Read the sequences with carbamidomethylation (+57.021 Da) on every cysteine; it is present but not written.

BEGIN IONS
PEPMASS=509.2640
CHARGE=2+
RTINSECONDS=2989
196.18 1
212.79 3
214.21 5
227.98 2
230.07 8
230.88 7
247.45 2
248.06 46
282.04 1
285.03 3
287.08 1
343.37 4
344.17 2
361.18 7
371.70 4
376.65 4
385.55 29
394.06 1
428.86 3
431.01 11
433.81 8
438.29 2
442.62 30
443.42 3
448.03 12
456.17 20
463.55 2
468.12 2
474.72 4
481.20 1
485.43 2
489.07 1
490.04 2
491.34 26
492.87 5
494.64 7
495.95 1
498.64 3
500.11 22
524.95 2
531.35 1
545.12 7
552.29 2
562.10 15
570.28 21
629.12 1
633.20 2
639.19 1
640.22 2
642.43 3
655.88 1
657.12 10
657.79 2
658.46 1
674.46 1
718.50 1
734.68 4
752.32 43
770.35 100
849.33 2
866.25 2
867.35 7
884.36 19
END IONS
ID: QTLINSIND, 99%
Elemental formula: C42H72N12O17
Calculated mass: 1016.5138 Da
Explained intensity: 63%
Bond coverage: 5 of 8
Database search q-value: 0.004
Protein's organism: Nephila pilipes
Precursor neutral mass: 1016.513 Da
Order not shown by the fragments: Q1-I4
Fragment annotation: y2 = 248.06, y3 = 361.18, y4-NH3 = 431.01, b4-H2O = 438.29, y4 = 448.03, b4 = 456.17, precursor-H2O^2 = 500.11, y5-NH3 = 545.12, y5 = 562.10, b5 = 570.28, b6-NH3 = 640.22, b6 = 657.12, b7-H2O = 752.32, b7 = 770.35, b8-NH3 = 867.35, b8 = 884.36

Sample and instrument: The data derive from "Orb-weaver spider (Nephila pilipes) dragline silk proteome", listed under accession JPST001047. The sample under study is from Nephila pilipes. Recorded for this sample: material: dragline silk. The proteins had been digested by trypsin. The peptides were measured on LTQ Orbitrap. The fragment scans are low resolution (about ±0.5 m/z).